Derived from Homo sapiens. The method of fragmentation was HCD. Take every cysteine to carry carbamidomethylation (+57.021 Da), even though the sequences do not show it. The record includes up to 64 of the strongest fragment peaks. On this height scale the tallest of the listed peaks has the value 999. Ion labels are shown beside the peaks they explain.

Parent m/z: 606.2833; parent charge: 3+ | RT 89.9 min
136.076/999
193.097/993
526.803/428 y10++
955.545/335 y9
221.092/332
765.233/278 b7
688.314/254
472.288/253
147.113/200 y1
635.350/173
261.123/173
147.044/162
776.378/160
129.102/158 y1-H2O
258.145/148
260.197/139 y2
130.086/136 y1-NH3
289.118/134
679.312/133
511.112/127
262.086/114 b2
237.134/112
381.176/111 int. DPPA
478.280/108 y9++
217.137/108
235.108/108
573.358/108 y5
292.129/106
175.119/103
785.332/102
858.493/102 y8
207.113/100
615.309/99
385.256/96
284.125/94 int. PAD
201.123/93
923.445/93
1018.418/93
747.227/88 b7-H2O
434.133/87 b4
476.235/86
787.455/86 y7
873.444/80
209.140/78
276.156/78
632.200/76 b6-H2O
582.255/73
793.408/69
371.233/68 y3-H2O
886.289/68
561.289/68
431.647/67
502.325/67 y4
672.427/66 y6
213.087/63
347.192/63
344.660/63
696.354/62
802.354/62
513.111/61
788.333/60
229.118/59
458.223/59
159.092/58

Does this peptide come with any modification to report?
No modifications to list.

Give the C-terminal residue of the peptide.
Lysine (K).

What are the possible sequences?
1. TCGDSEDPPADVAIELK - 99%

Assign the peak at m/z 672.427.
The peak at m/z 672.427 belongs to y6, i.e. the last 6 residues (VAIELK), charge 1+.

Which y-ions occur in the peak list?
y1, y2, y4, y5, y6, y7, y8, y9 and y10.

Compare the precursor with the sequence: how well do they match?
m/z (calc) = 606.2805; error = +4.6 ppm.